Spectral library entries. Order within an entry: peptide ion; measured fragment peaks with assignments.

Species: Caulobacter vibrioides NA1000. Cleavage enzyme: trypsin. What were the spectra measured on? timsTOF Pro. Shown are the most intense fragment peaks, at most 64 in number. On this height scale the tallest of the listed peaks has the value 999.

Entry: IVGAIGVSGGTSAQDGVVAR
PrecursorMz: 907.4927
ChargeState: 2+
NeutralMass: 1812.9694
msms:
  - [246.154, 38, "y_2"]
  - [270.177, 53, "b_3"]
  - [341.203, 41]
  - [341.215, 332, "b_4"]
  - [356.242, 43]
  - [370.244, 58]
  - [384.219, 50]
  - [398.239, 50]
  - [400.231, 40]
  - [423.230, 63]
  - [454.299, 287, "b_5"]
  - [454.322, 61]
  - [479.290, 38]
  - [483.320, 38]
  - [497.309, 134]
  - [501.315, 48, "y_5"]
  - [511.298, 34]
  - [511.324, 160, "b_6"]
  - [511.343, 44]
  - [524.281, 61]
  - [534.259, 35]
  - [580.284, 47]
  - [580.346, 41]
  - [582.395, 36, "a_7"]
  - [610.390, 329, "b_7"]
  - [616.344, 63, "y_6"]
  - [637.363, 102]
  - [661.387, 68]
  - [679.424, 40, "b_8-H2O"]
  - [742.666, 34]
  - [744.398, 131, "y_7"]
  - [754.441, 71, "b_9"]
  - [773.398, 35]
  - [785.423, 36]
  - [791.420, 92]
  - [796.405, 36]
  - [815.433, 108, "y_8"]
  - [850.406, 80]
  - [878.330, 38]
  - [883.495, 36]
  - [898.480, 58, "parent-H2O²⁺"]
  - [898.978, 159, "parent-NH3²⁺"]
  - [901.464, 216]
  - [913.519, 62]
  - [953.480, 37]
  - [960.481, 35]
  - [1003.513, 43, "y_10"]
  - [1009.819, 36]
  - [1064.504, 54]
  - [1090.540, 38]
  - [1117.554, 139, "y_12"]
  - [1127.644, 35]
  - [1165.574, 74]
  - [1204.588, 148, "y_13"]
  - [1205.593, 195, "y_13 13C"]
  - [1303.676, 90, "y_14"]
  - [1360.695, 275, "y_15"]
  - [1473.761, 116, "y_16"]
  - [1601.826, 189, "y_18"]
  - [1795.873, 65]
  - [1812.892, 403]
  - [1813.970, 999, "parent"]
  - [1815.905, 431]
  - [1818.930, 92]
Confidence: firm

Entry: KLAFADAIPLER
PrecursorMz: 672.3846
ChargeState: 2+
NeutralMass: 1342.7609
msms:
  - [224.178, 11, "b_2-H2O"]
  - [225.160, 14, "b_2-NH3"]
  - [226.114, 18]
  - [242.185, 29, "b_2"]
  - [285.228, 10, "a_3"]
  - [287.173, 12]
  - [295.210, 37, "b_3-H2O"]
  - [296.196, 19, "b_3-NH3"]
  - [313.225, 17, "b_3"]
  - [320.208, 14]
  - [357.175, 19]
  - [358.155, 21]
  - [364.180, 18]
  - [373.115, 13]
  - [401.214, 14]
  - [432.298, 24]
  - [447.229, 11]
  - [459.308, 10]
  - [465.762, 13]
  - [484.212, 11]
  - [494.768, 18]
  - [497.273, 34, "y_4-NH3"]
  - [510.779, 14]
  - [511.298, 16]
  - [513.341, 10]
  - [514.298, 202, "y_4"]
  - [515.327, 17]
  - [523.302, 17]
  - [531.334, 47, "b_5"]
  - [537.309, 17]
  - [545.282, 12]
  - [548.782, 14]
  - [552.297, 14]
  - [559.803, 14]
  - [560.785, 13]
  - [570.324, 11]
  - [591.780, 20]
  - [613.828, 17]
  - [618.370, 28]
  - [627.384, 91, "y_5"]
  - [646.362, 26, "b_6"]
  - [649.312, 12]
  - [651.367, 13]
  - [664.320, 15]
  - [689.396, 14, "a_7"]
  - [698.418, 95, "y_6"]
  - [700.369, 21, "b_7-NH3"]
  - [717.385, 25, "b_7"]
  - [753.468, 10]
  - [758.383, 14]
  - [785.445, 11]
  - [813.429, 15]
  - [813.456, 78, "y_7"]
  - [830.478, 52, "b_8"]
  - [831.497, 25]
  - [884.488, 174, "y_8"]
  - [1020.538, 15]
  - [1031.554, 120, "y_9"]
  - [1042.604, 11]
  - [1102.592, 261, "y_10"]
  - [1170.642, 14]
  - [1215.681, 34, "y_11"]
  - [1325.742, 84]
  - [1343.766, 999, "parent"]
Confidence: firm